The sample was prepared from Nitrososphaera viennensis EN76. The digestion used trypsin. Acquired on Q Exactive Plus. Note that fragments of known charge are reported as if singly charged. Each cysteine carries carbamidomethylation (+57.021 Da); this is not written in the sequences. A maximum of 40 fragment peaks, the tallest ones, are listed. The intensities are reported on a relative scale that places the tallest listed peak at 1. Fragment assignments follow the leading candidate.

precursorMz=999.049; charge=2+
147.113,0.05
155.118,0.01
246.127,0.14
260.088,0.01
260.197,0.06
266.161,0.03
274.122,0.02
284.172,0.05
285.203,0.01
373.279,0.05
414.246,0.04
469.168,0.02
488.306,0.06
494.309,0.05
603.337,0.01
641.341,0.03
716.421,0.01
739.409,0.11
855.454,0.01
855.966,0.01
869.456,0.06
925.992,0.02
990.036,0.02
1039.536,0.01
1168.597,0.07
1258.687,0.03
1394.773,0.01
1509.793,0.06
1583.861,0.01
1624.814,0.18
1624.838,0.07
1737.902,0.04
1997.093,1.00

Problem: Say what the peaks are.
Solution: 147.11 y1; 260.20 y2; 285.20 b2; 373.28 y3; 414.25 b3; 488.31 y4; 603.34 y5; 641.34 b11++; 716.42 y6; 739.41 b6; 869.46 b15++; 925.99 b16++; 990.04 prec-H2O++; 1168.60 b10; 1258.69 y11; 1394.77 b12; 1509.79 b13; 1583.86 y14; 1624.81 b14; 1737.90 b15; 1997.09 prec

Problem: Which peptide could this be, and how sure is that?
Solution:
1. RKEPLDQTAEILDDIIK (very high, 99%)